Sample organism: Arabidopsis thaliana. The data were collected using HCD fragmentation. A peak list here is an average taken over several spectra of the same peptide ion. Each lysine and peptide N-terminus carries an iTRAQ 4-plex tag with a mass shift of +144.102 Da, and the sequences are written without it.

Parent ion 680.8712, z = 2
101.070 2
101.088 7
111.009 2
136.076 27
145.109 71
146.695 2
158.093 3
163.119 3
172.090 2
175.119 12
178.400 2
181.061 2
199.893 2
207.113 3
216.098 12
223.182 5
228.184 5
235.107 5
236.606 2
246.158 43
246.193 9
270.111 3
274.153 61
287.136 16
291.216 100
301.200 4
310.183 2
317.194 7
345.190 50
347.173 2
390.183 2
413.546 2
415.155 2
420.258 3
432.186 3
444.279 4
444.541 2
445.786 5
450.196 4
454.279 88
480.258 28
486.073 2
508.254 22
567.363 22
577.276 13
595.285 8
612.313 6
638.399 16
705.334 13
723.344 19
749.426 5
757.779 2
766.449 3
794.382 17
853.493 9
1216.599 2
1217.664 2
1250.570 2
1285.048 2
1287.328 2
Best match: EAYSQALYK 0.99
Mods: only the fixed ones
Formula: C57[13C]6H97N13[15N]2O18
Share of listed intensity explained: 85%
Taxon: Arabidopsis thaliana
Labelled peaks: 291.216: y1; 454.279: y2; 145.109: cleaved tag; 274.153: b1; 345.190: b2; 246.158: a1; 480.258: a3; 136.076: Y immonium; 508.254: b3; 567.363: y3; 723.344: b5; 794.382: b6; 638.399: y4; 287.136: internal SQA; 577.276: b4-H2O; 705.334: b5-H2O; 216.098: internal SQ; 853.493: y6; 595.285: b4; 317.194: a2; 749.426: y5-NH3; 235.107: internal AY; 450.196: internal AYSQ; 207.113: internal AY-CO; 101.070: Q immonium